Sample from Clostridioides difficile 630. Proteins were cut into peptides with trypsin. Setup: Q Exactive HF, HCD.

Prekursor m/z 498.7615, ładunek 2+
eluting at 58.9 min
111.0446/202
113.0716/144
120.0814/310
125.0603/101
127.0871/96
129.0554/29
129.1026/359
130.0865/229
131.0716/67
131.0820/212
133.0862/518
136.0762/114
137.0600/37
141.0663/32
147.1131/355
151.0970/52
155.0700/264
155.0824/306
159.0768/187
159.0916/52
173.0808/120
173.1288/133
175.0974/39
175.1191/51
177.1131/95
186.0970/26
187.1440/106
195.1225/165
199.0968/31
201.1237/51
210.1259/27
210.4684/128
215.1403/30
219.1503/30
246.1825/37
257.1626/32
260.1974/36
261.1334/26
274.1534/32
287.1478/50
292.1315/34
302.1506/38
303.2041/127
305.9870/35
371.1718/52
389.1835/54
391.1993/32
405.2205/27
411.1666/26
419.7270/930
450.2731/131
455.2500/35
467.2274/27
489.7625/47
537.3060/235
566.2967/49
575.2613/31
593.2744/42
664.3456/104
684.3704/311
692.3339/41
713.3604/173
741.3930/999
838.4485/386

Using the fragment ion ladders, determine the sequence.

Precursor m/z 498.7615, charge 2+, neutral mass 995.508 Da.

y series from the C-terminal end, starting value H2O + H+ (19.018):
y1 147.1131: +128.0953 = K
y2 246.1825: +99.0694 = V
y3 303.2041: +57.0216 = G
y4 450.2731: +147.0690 = F
y5 537.3060: +87.0329 = S
y6 684.3704: +147.0644 = F
y7 741.3930: +57.0226 = G
y8 838.4485: +97.0555 = P
End of the y ladder to MH+: 158.07 = a gap that could be A + S, or G + T

The steps fix <gap 158.07>PGFSFGVK, where a mass stands for residues that they leave open.

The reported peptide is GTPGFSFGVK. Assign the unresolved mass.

158.07 Da is GT, whose residues add up to 158.069.
Whole peptide: calculated 995.508 Da, measured 995.508.

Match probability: 99%
Annotated peaks:
120.08  imm. F
127.09  internal PG-CO
129.10  y1-H2O
130.09  y1-NH3
131.08  a2
141.07  b2-H2O
147.11  y1
155.08  internal PG
159.08  b2
246.18  y2
292.13  internal GFS
302.15  internal PGF
303.20  y3
389.18  internal PGFS
391.20  internal SFGV
419.73  y8²⁺
450.27  y4
489.76  precursor-H2O²⁺
537.31  y5
593.27  internal PGFSFG
684.37  y6
741.39  y7
838.45  y8